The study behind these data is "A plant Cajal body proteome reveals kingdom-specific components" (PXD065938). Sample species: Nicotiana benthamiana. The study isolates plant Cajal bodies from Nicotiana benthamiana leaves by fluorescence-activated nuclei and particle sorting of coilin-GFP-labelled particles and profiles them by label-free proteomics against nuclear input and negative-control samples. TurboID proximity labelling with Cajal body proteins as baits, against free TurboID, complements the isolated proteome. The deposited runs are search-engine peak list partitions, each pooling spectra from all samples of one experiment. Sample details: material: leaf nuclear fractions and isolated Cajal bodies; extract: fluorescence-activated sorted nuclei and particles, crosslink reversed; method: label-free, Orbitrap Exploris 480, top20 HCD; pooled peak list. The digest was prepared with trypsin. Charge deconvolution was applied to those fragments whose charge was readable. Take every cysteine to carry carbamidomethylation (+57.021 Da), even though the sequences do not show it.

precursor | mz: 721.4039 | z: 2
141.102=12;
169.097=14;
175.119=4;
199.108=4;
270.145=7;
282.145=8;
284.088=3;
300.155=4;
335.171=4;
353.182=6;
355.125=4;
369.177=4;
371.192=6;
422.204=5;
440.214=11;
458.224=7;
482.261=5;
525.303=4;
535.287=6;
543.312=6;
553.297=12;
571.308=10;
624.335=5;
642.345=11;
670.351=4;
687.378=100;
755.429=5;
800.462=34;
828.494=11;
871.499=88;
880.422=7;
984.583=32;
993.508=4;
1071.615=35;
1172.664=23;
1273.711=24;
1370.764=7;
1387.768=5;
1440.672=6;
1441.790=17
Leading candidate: APTTSIAIPSNLTR [0.99]
PTMs: none
Molecular formula: C62H108N18O21
Error: -0.3 ppm
Matched intensity: 88%
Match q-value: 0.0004
Annotated peaks:
141.102=12 = a2;
169.097=14 = b2;
175.119=4 = y1;
199.108=4 = PT internal;
270.145=7 = b3;
282.145=8 = PTT-H2O internal;
284.088=3 = ?;
300.155=4 = PTT internal;
335.171=4 = ?;
353.182=6 = b4-H2O;
355.125=4 = ?;
369.177=4 = ?;
371.192=6 = b4;
422.204=5 = ?;
440.214=11 = b5-H2O;
458.224=7 = b5;
482.261=5 = ?;
525.303=4 = ?;
535.287=6 = ?;
543.312=6 = a6;
553.297=12 = b6-H2O;
571.308=10 = b6;
624.335=5 = b7-H2O;
642.345=11 = b7;
670.351=4 = y6-NH3;
687.378=100 = y6;
755.429=5 = b8;
800.462=34 = y7;
828.494=11 = ?;
871.499=88 = y8;
880.422=7 = ?;
984.583=32 = y9;
993.508=4 = ?;
1071.615=35 = y10;
1172.664=23 = y11;
1273.711=24 = y12;
1370.764=7 = y13;
1387.768=5 = ?;
1440.672=6 = ?;
1441.790=17 = precursor